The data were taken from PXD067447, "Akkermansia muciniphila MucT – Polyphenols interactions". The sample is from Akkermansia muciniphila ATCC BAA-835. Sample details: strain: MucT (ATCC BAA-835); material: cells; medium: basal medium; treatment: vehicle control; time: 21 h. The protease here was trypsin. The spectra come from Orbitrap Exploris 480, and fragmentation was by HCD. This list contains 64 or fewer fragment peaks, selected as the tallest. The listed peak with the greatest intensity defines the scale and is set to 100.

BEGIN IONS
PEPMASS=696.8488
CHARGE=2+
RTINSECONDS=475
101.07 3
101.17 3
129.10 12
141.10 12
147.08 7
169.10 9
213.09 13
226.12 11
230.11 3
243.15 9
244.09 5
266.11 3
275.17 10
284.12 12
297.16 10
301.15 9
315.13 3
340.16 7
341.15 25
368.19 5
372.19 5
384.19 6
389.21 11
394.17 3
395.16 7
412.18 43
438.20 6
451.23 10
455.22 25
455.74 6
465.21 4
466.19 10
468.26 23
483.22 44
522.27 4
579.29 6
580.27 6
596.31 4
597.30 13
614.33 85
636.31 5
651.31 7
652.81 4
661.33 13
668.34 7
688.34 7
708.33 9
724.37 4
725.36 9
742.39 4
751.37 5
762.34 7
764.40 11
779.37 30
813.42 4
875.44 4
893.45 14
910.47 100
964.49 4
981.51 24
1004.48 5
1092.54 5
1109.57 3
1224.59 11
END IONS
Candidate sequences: {"APDQAPAQPQNKQ": "very strong"}
Error: +2.7 ppm
Matched intensity: 88%
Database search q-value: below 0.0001
Organism: Akkermansia muciniphila
Observed mass: 1391.683 Da
Annotated peaks: 147.08 -> y1 | 275.17 -> y2 | 389.21 -> y3 | 614.33 -> y5 | 742.39 -> y6 | 813.42 -> y7 | 910.47 -> y8 | 455.74 -> y8++ | 981.51 -> y9 | 1109.57 -> y10 | 1224.59 -> y11 | 661.33 -> y12++ | 169.10 -> b2 | 284.12 -> b3 | 412.18 -> b4 | 483.22 -> b5 | 580.27 -> b6 | 651.31 -> b7 | 779.37 -> b8 | 1004.48 -> b10 | 372.19 -> y3-NH3 | 597.30 -> y5-NH3 | 725.36 -> y6-NH3 | 893.45 -> y8-NH3 | 964.49 -> y9-NH3 | 1092.54 -> y10-NH3 | 652.81 -> y12-NH3++ | 266.11 -> b3-H2O | 395.16 -> b4-NH3 | 465.21 -> b5-H2O | 466.19 -> b5-NH3 | 762.34 -> b8-NH3 | 141.10 -> a2 | 384.19 -> a4 | 455.22 -> a5 | 751.37 -> a8 | 688.34 -> p-NH3++ | 213.09 -> int. PD | 226.12 -> int. QP | 243.15 -> int. NK | 244.09 -> int. DQ | 297.16 -> int. QAP | 315.13 -> int. DQA | 340.16 -> int. PQN | 341.15 -> int. PDQ | 368.19 -> int. QAPA | 468.26 -> int. PQNK | 522.27 -> int. PAQPQ | 636.31 -> int. PAQPQN | 101.07 -> Imm-Q